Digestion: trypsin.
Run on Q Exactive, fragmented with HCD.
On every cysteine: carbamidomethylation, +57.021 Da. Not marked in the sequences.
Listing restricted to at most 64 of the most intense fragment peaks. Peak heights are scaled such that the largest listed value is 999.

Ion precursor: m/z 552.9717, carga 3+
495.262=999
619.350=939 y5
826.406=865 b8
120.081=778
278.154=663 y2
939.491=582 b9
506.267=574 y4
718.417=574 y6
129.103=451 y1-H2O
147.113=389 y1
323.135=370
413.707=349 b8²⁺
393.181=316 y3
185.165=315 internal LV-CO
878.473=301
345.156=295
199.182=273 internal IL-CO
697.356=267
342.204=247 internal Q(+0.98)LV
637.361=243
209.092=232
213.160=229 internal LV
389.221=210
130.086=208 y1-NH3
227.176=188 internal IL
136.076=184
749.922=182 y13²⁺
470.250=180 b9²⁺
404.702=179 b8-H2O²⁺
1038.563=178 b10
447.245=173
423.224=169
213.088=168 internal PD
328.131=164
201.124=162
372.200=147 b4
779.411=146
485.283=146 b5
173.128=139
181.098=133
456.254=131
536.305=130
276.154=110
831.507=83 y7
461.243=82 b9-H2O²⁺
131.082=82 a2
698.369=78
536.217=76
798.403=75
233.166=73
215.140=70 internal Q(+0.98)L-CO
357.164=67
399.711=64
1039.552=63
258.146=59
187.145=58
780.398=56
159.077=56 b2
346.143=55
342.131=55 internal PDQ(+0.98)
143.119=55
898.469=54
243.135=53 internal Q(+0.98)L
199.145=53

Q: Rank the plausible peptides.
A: GTGRIPDQ(+0.98)LVILDMK (confidence 99%)

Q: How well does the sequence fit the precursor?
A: Calculated m/z: 552.9712; error: +1.0 ppm.

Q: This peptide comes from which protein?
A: Transmembrane emp24 domain-containing protein 10 (Tmed10, Q9D1D4), residues 113 to 127.

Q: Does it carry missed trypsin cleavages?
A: 1 missed: after R4.